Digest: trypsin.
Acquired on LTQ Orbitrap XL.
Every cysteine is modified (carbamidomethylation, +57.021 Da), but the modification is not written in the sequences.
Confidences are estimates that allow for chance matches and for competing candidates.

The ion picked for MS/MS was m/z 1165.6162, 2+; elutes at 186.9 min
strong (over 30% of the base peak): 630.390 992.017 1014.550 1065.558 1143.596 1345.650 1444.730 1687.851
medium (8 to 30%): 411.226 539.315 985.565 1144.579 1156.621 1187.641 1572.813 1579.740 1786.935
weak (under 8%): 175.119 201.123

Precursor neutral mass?
It comes to 2329.218 Da, via (m/z − 1.00728) × 2.

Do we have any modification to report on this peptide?
No, none.

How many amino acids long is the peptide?
The peptide is 21 residues long.

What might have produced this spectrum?
SIFPVVDKVSDEPTADLLTQR
ID confidence: near certain, 99%
Also possible: none found

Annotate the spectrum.
175.119 y(1) | 201.123 b(2) | 411.226 internal-PVVD | 539.315 internal-PVVDK | 630.390 y(5) | 985.565 b(9) | 992.017 y(18)++ | 1014.550 y(9) | 1065.558 y(19)++ | 1143.596 y(10) | 1156.621 precursor-H2O++ | 1187.641 b(11) | 1345.650 y(12) | 1444.730 y(13) | 1572.813 y(14) | 1687.851 y(15) | 1786.935 y(16)

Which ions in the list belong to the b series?
b2, b9 and b11.

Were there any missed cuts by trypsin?
Yes: after K8 (1 in all).